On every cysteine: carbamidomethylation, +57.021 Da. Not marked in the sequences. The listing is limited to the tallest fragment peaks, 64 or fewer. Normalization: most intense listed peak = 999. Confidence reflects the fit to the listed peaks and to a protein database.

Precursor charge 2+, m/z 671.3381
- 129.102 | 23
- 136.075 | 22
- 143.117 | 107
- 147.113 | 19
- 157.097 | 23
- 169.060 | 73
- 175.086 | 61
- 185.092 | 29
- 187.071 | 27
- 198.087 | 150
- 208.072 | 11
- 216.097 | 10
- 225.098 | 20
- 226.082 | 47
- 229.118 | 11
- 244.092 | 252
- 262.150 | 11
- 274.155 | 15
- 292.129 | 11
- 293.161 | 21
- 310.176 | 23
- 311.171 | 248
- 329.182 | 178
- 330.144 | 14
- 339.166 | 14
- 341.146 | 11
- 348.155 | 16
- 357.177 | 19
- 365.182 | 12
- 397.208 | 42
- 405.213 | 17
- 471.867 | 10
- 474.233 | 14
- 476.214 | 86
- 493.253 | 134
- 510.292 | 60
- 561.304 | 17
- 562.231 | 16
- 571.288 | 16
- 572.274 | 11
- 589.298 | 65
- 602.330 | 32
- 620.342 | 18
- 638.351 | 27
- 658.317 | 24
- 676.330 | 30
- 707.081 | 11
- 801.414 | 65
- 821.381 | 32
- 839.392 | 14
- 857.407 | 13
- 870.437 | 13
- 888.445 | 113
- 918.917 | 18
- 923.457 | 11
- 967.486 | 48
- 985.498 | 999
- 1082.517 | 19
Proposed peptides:
#1 EGGIPSYQLSYK: 0.99
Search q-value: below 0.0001
Species: Flavobacterium johnsoniae
Observed mass: 1340.662 Da
What each peak is: {"y(1)": 147.113, "y(2)": 310.176, "y(3)": 397.208, "y(4)": 510.292, "y(5)": 638.351, "y(6)": 801.414, "y(7)": 888.445, "y(8)": 985.498, "y(8)^2": 493.253, "b(2)": 187.071, "b(3)": 244.092, "b(4)": 357.177, "y(1)-H2O": 129.102, "y(5)-H2O": 620.342, "y(7)-H2O": 870.437, "y(8)-H2O": 967.486, "b(2)-H2O": 169.060, "b(3)-H2O": 226.082, "b(4)-H2O": 339.166, "a(3)": 216.097, "a(4)": 329.182, "internal PS-CO": 157.097, "internal PS": 185.092, "internal YQ": 292.129, "internal PSY-H2O": 330.144, "internal PSY": 348.155, "internal YQL": 405.213, "internal PSYQ": 476.214, "internal PSYQL": 589.298, "internal PSYQLS": 676.330, "imm. Y": 136.075}

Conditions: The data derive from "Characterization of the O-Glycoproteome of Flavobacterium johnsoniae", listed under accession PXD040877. Biological source: Flavobacterium johnsoniae UW101. Sample conditions: strain: UW101; extract: SDS-PAGE gel bands, trypsin digest. The proteins had been digested by trypsin. The spectra were recorded on Orbitrap Fusion Lumos.